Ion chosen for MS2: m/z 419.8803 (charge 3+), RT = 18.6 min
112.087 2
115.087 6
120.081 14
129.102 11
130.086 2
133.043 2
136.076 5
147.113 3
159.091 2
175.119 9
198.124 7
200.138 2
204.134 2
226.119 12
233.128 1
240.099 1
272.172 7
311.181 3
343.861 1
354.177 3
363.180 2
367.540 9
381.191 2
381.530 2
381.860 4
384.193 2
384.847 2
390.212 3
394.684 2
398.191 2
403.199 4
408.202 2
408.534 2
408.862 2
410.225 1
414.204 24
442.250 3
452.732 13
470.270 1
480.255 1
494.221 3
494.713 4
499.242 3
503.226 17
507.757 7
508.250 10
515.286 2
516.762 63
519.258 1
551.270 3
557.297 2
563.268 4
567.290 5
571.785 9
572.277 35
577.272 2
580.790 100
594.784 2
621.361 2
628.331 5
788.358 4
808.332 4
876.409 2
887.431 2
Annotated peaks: 112.09 (immonium R-17), 133.04 (immonium C(cam)), 159.09 (immonium W), 175.12 (y1), 198.12 (a2), 226.12 (b2), 354.18 (b3), 394.68 (y5-17^2+), 403.20 (y5^2+), 414.20 (p-17^3+), 442.25 (y3-17), 452.73 (y6^2+), 508.25 (y7-17^2+), 516.76 (y7^2+), 572.28 (y8-17^2+), 580.79 (y8^2+), 628.33 (y4-17), 788.36 (y5-17), 887.43 (y6-17)
Top hit: PQQVC[+57.0215]WQRR
Certainty: high
Also possible: -
PTMs: carbamidomethylation on C5
Chemical formula: C53H84N20O14S
Theoretical neutral mass: 1256.6197 Da
Error: -0.5 ppm
Cleavages seen: 5 of 8
Precursor neutral mass: 1256.619 Da
Residues whose order the peaks leave open: C5-R8

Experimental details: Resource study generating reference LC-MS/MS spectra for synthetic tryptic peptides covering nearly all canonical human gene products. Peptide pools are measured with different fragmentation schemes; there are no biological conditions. Ion dissociation was performed by HCD. Source: synthetic peptides.